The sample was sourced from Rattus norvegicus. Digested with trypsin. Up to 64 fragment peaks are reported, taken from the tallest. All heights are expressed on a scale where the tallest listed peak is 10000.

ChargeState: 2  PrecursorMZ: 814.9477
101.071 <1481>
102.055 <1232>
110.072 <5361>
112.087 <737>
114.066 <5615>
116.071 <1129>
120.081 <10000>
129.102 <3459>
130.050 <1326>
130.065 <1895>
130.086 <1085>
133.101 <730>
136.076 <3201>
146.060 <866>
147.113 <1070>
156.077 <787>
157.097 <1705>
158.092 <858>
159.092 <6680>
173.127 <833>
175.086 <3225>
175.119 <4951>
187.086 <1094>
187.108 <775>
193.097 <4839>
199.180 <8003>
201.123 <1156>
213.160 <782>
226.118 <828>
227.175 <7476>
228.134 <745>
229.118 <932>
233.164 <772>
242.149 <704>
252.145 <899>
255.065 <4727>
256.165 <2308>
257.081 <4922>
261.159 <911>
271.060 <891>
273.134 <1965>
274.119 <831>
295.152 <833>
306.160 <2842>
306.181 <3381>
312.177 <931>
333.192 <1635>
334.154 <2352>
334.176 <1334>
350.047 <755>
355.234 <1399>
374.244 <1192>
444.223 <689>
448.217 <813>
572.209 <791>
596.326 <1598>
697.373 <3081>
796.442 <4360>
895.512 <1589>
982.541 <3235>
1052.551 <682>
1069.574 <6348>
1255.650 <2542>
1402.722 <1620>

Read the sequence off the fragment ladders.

Given a precursor m/z of 814.9477 and a charge of 2+, the neutral mass equals 1627.881 Da.

From a start of water plus a proton (19.018), the y ions read from the C-terminal end:
y1 175.119: +156.101 = R
y2 312.177: +137.058 = H
y 596.326: +284.149 = a gap that could be Q + R
y 697.373: +101.047 = T
y 796.442: +99.069 = V
y 895.512: +99.070 = V
y 982.541: +87.029 = S
y 1069.574: +87.033 = S
y 1255.650: +186.076 = W
y 1402.722: +147.072 = F
Last y -> MH+ (whole peptide): 226.17 = a gap consistent with L/I + L/I

b series read N-terminus first; origin at a proton (1.007):
b2 227.175: +226.168 = a gap consistent with L/I + L/I
b3 374.244: +147.069 = F

Together the steps give [gap 226.168]FWSSVVT[gap 284.149]HR, with each open stretch written as its mass.

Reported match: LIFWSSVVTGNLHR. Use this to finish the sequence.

226.168: LI, 226.168 by calculation
284.149: GNL, 284.148 by calculation
Calculated mass 1627.883 Da; observed 1627.881 Da.

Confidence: almost certain, 99%
Ions assigned: {"immonium H": 110.072, "immonium R-NH3": 112.087, "immonium F": 120.081, "y1-NH3+": 158.092, "immonium W": 159.092, "int VT-CO": 173.127, "y1+": 175.119, "int SV": 187.108, "a2+": 199.180, "int VT": 201.123, "b2+": 227.175, "int NL": 228.134, "int IF-CO": 233.164, "int IF": 261.159, "int WS": 274.119, "y2-NH3+": 295.152, "int FW-CO": 306.160, "y2+": 312.177, "int FW": 334.154, "b3+": 374.244, "y5+": 596.326, "y6+": 697.373, "y7+": 796.442, "y8+": 895.512, "y9+": 982.541, "y10-NH3+": 1052.551, "y10+": 1069.574, "y11+": 1255.650, "y12+": 1402.722}